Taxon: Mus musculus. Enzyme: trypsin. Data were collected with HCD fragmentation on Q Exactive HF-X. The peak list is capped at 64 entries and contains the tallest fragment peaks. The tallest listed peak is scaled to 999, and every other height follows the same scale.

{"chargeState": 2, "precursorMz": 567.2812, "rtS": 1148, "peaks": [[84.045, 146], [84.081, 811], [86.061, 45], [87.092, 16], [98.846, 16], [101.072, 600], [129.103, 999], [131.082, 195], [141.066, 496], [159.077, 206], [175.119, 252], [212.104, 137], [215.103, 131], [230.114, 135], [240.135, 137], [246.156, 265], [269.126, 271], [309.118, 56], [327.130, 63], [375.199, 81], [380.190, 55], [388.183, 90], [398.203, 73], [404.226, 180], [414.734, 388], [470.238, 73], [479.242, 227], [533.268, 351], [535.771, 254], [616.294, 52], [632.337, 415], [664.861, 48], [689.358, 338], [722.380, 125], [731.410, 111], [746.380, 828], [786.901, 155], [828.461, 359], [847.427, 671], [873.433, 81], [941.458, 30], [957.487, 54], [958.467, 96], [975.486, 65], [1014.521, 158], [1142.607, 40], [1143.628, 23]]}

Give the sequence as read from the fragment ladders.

The neutral mass is 1132.548 Da for the 2+ precursor at m/z 567.2812.

The y ladder begins at 19.018 (water plus a proton) and is read from the C-terminus:
y1 175.119: +156.101 = R
y3 404.226: +229.107 = a gap that may be Q + T (this step gives no order)
y4 533.268: +129.042 = E
y5 632.337: +99.069 = V
y6 689.358: +57.021 = G
y7 746.380: +57.022 = G
y8 847.427: +101.047 = T
y9 975.486: +128.059 = Q
Last y ion to MH+: 158.07 = a gap that may be A + S, or G + T (this step gives no order)

Reading from the N-terminal end, the b series starts at a proton (1.007):
b2 159.077: +158.070 = a gap that may be A + S, or G + T (this step gives no order)
b4 388.183: +229.106 = a gap that may be Q + T (this step gives no order)

Sequence with mass gaps: [158.070]QTGGVE[229.107]R.

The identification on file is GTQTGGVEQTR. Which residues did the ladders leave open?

158.070 = GT (calculated 158.069)
229.107 = QT (calculated 229.106)
Its calculated mass is 1132.547 Da, and the precursor gives 1132.548.

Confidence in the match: confident, 99%
Annotation: 175.119 y1, 404.226 y3, 533.268 y4, 632.337 y5, 689.358 y6, 746.380 y7, 847.427 y8, 975.486 y9, 159.077 b2, 388.183 b4, 958.467 y9-NH3, 479.242 y9-H2O++, 141.066 b2-H2O, 269.126 b3-H2O, 131.082 a2, 212.104 int(TQ-H2O), 230.114 int(TQ), 84.045 immonium E-H2O, 101.072 immonium Q